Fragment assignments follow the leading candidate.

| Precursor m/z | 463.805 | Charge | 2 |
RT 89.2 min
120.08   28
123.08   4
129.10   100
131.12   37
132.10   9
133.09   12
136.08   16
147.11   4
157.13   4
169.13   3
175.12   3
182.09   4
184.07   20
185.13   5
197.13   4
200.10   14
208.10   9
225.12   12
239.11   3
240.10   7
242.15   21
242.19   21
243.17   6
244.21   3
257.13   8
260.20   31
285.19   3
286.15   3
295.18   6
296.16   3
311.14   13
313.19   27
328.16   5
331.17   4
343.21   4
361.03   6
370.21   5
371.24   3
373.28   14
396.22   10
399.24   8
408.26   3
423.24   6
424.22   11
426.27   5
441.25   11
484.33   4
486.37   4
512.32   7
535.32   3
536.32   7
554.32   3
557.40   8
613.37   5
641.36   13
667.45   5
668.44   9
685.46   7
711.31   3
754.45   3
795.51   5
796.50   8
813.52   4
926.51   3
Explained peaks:
132.10: y1
260.20: y2
373.28: y3
486.37: y4
557.40: y5
685.46: y6
813.52: y7
242.15: b2
370.21: b3
441.25: b4
795.51: b7
242.19: y2-H2O
243.17: y2-NH3
668.44: y6-NH3
796.50: y7-NH3
225.12: b2-NH3
423.24: b4-H2O
424.22: b4-NH3
536.32: b5-H2O
313.19: internal-QAI
328.16: internal-QQA
426.27: internal-QAIL
Top candidate: LQQAILKI
Confidence in the match: 99%
Chemical formula: C43H79N11O11
Theoretical neutral mass: 925.5961 Da
Matched intensity: 37%
Bonds covered: 7 of 7
Protein match: Calmodulin-regulated spectrin-associated protein 1 (CAMSAP1, Q5T5Y3)
Position in protein: 1034-1041
Protein's organism: Homo sapiens
Residues whose order the peaks leave open: none

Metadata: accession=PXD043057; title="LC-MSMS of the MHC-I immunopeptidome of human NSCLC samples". The sample was sourced from Homo sapiens. Sample details: material: lung tumor tissue; clinical group: non-small cell lung carcinoma; extract: MHC class I immunoprecipitation (W6/32), eluted peptides. Prep note: protease digestion skipped. Instrument = orbitrap.